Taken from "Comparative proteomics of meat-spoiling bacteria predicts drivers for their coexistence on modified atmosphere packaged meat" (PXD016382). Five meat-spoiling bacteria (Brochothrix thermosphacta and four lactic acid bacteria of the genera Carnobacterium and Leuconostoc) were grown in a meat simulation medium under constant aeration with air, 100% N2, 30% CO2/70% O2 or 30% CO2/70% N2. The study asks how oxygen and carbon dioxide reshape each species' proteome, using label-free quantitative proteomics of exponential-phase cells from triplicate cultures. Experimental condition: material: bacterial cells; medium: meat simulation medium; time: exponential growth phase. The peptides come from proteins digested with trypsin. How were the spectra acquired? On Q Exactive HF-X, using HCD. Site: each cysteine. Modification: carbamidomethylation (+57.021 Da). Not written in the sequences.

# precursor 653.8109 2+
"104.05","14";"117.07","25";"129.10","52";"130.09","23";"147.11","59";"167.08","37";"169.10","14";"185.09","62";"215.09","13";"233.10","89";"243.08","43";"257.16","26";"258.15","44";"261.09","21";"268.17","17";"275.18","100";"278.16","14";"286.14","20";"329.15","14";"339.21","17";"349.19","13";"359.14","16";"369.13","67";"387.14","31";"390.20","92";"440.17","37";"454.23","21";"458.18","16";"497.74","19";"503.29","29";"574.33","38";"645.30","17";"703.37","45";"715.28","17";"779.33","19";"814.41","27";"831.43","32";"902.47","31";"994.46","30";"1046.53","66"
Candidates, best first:
- EMGSAQEALN(+0.98)QK (prob. 0.99)
Molecular formula: C52H87N15O22S; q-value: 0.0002; Measured neutral mass: 1305.607 Da
Assignments:
147.11 y1+
275.18 y2+
390.20 y3+
503.29 y4+
574.33 y5+
703.37 y6+
831.43 y7+
902.47 y8+
1046.53 y10+
261.09 b2+
129.10 y1-H2O+
130.09 y1-NH3+
257.16 y2-H2O+
258.15 y2-NH3+
814.41 y7-NH3+
243.08 b2-H2O+
387.14 b4-H2O+
458.18 b5-H2O+
715.28 b7-H2O+
233.10 a2+
645.30 p-NH3++
329.15 internal-AQE
104.05 immonium M